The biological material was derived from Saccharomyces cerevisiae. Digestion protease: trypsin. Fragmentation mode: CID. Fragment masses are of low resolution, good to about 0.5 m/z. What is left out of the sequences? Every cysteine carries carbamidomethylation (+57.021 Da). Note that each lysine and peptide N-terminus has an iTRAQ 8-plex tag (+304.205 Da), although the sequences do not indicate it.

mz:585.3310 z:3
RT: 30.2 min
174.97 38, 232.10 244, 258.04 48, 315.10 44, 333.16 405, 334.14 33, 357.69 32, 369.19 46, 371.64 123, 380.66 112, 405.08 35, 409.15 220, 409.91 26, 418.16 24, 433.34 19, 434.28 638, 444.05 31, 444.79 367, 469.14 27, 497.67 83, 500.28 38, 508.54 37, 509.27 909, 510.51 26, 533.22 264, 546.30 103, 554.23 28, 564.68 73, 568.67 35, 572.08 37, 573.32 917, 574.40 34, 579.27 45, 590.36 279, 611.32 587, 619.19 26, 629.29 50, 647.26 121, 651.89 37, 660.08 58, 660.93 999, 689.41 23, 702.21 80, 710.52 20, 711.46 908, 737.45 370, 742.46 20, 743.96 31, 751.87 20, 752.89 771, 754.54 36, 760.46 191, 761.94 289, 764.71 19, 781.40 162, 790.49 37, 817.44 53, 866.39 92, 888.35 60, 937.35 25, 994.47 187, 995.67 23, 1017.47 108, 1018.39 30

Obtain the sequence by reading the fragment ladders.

The precursor m/z of 585.3310 at charge 3+ translates to a neutral mass of 1752.971 Da.

Beginning at water plus a proton (19.018), read the y ions from the C-terminus:
y2 232.10: +213.08 = a gap consistent with G + R, or N + V
y3 333.16: +101.06 = T
y4 434.28: +101.12 = T
y5 533.22: +98.94 = V
y6 590.36: +57.14 = G
y7 737.45: +147.09 = F
y8 866.39: +128.94 = E
y9 937.35: +70.96 = A
y10 994.47: +57.12 = G
Remainder from the last y ion to MH+: 759.51 = a gap that this step does not resolve

b-ion series, N-terminus onward, starting at 1.007 (a proton):
b1 418.16: +417.15 = L/I with the terminal +304.21
b2 546.30: +128.14 = Q
b3 647.26: +100.96 = T
b4 760.46: +113.20 = L/I
b5 817.44: +56.98 = G
b7 1017.47: +200.03 = a gap consistent with A + E, or L/I + S, or T + V

Together the steps give LQTLGAEFGVTT(213.08 Da), with each open stretch written as its mass. Each L may be isoleucine.

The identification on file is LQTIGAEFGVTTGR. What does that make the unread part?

213.08 Da is GR, whose residues add up to 213.123.
Whole peptide: calculated 1752.968 Da, measured 1752.971.

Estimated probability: 0.99
Ions assigned:
y2	232.10
y3	333.16
y4	434.28
y5	533.22
y6	590.36
y7	737.45
y7++	369.19
y8	866.39
y9	937.35
y9++	469.14
y10	994.47
y10++	497.67
y11++	554.23
b1	418.16
b2	546.30
b3	647.26
b4	760.46
b5	817.44
b6++	444.79
b7	1017.47
b7++	509.27
b9++	611.32
b10++	660.93
b11++	711.46
b12++	761.94
b13++	790.49
y3-H2O	315.10
b3-H2O	629.29
b4-H2O	742.46
b7-H2O++	500.28
b10-H2O++	651.89
b12-H2O++	752.89
b13-H2O++	781.40
y10 iso1	995.67
b7 iso1	1018.39